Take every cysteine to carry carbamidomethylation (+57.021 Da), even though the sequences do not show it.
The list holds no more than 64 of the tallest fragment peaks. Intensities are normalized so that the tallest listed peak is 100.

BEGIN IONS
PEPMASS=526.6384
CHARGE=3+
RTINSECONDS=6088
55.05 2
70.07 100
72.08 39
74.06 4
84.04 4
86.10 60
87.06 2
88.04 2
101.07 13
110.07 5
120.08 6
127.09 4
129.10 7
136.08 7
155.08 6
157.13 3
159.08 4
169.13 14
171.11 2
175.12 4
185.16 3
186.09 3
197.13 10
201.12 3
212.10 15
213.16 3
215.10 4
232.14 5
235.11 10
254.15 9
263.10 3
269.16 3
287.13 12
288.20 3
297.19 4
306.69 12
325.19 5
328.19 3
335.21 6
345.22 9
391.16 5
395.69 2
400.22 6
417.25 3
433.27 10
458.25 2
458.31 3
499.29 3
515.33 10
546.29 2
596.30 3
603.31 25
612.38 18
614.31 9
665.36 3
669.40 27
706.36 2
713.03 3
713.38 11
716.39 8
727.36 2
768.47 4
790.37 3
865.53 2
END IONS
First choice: TGQIVDVPVGPGLLGR (prob. 0.99)
Modifications: none; Formula: C70H120N20O21; Matched intensity: 80%; Cleavages seen: 14 of 15; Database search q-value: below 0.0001; From protein: ATP synthase subunit alpha (CNAG_05750, J9VP88); Taxon: Cryptococcus neoformans; Order not shown by the fragments: T1-G2
Peaks accounted for: 175.12 y1, 232.14 y2, 345.22 y3, 458.31 y4, 515.33 y5, 612.38 y6, 306.69 y6++, 669.40 y7, 335.21 y7++, 768.47 y8, 865.53 y9, 433.27 y9++, 159.08 b2, 287.13 b3, 400.22 b4, 499.29 b5, 614.31 b6, 713.38 b7, 596.30 b6-H2O, 74.06 a1, 127.09 int GP-CO, 155.08 int GP, 169.13 int VP-CO, 171.11 int GL, 185.16 int IV-CO, 186.09 int GQ, 197.13 int VP, 212.10 int GPG, 213.16 int IV, 215.10 int VD, 254.15 int PVG, 325.19 int GPGL, 328.19 int IVD, 70.07 immonium P, 72.08 immonium V, 84.04 immonium Q-NH3, 86.10 immonium L/I, 88.04 immonium D, 101.07 immonium Q

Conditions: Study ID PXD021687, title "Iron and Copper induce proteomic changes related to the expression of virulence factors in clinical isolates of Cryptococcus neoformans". The biological material was derived from Cryptococcus neoformans VNI. The study asks how combined iron and copper exposure changes the cytoplasmic proteome of two clinical isolates of Cryptococcus neoformans var. grubii VNI with high and low pathogenicity. Each isolate was grown in minimal medium with or without 50 µM iron plus 500 µM copper, in four biological replicates, and the conditions were compared by label-free quantitative proteomics. The protein sample was treated with trypsin for digestion. The instrument used was Q Exactive HF.